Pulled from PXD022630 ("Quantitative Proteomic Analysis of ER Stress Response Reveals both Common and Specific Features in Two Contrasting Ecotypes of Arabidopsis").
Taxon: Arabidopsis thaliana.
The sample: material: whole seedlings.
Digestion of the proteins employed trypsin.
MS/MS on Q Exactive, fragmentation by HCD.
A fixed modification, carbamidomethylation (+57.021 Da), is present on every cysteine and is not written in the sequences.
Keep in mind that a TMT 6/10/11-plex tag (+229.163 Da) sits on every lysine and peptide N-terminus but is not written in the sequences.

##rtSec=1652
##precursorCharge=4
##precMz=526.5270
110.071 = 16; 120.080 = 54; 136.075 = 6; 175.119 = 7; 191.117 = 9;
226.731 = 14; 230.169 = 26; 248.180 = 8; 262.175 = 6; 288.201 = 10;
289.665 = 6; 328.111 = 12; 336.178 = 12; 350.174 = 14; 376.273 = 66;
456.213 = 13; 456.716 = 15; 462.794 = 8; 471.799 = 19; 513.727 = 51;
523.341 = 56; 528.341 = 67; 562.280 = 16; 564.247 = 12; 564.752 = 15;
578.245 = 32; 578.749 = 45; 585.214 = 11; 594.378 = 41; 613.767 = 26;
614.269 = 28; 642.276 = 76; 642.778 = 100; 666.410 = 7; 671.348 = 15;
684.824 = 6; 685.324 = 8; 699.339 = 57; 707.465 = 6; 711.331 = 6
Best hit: ATCHPDDEAGLLAFK
Confidence in the match: firm
Mods: only the fixed ones
Formula: C87[13C]8H149N21[15N]2O28S
Intensity explained: 78%
Bond coverage: 11 of 14
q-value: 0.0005
Fragment ions:
y1: 376.273
y2: 523.341
y2²⁺: 262.175
y3: 594.378
y4: 707.465
b3: 562.280
b4: 699.339
b4²⁺: 350.174
b6²⁺: 456.213
b7²⁺: 513.727
b8²⁺: 578.245
b9²⁺: 613.767
b10²⁺: 642.276
a4: 671.348
int. PDD: 328.111
int. PDDEAG: 585.214
H immonium: 110.071
F immonium: 120.080
tag ion: 230.169
b6²⁺+i: 456.716
b8²⁺+i: 578.749
b9²⁺+i: 614.269
b10²⁺+i: 642.778